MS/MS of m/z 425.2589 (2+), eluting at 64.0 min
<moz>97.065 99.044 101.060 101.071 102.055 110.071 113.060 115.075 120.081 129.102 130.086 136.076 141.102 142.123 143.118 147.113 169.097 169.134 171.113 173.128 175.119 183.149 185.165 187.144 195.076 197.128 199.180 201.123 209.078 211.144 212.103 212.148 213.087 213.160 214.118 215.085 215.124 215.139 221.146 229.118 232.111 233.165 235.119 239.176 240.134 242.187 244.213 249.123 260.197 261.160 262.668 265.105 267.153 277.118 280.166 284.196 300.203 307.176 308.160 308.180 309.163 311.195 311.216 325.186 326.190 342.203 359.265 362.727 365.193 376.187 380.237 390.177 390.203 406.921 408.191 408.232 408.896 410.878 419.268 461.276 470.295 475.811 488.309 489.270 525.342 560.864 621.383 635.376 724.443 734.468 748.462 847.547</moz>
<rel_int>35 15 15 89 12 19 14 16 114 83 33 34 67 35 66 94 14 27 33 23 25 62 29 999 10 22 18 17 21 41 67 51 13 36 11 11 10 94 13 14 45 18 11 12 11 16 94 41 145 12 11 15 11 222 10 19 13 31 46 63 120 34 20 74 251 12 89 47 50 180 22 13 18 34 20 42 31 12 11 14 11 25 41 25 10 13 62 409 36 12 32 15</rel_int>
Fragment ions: 102.06 imm. E, 120.08 imm. F, 129.10 y1-H2O, 130.09 y1-NH3, 147.11 y1, 185.17 int(VL-CO), 187.14 a2, 197.13 b2-H2O, 201.12 int(EV-CO), 213.16 int(VL), 215.14 b2, 229.12 int(EV), 233.17 int(IF-CO), 242.19 y2-H2O, 249.12 int(FE-CO), 260.20 y2, 261.16 int(IF), 277.12 int(FE), 342.20 int(EVL), 359.27 y3, 376.19 int(FEV), 390.20 int(IFE), 470.30 y4-H2O, 488.31 y4, 489.27 int(IFEV), 635.38 y5, 748.46 y6
Call: TIFEVLK (very high)
Formula: C41H68N8O11; Calculated mass: 848.5008 Da; Intensity explained: 56%; Backbone bonds with an ion: 6 of 6; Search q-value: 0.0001; Organism: Entamoeba histolytica; Neutral mass: 848.503 Da; Order not fixed by the main ion series: none

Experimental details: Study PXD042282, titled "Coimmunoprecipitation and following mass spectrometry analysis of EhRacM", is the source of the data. Sample: Entamoeba histolytica HM-1:IMSS. Sample details: strain: HM-1:IMSS; material: trophozoites; genotype: HA-EhRacM overexpression; treatment: DSP crosslinking; medium: BIS medium; extract: anti-HA co-immunoprecipitation eluate. The proteins had been digested by trypsin. Data were collected on Orbitrap Fusion Lumos.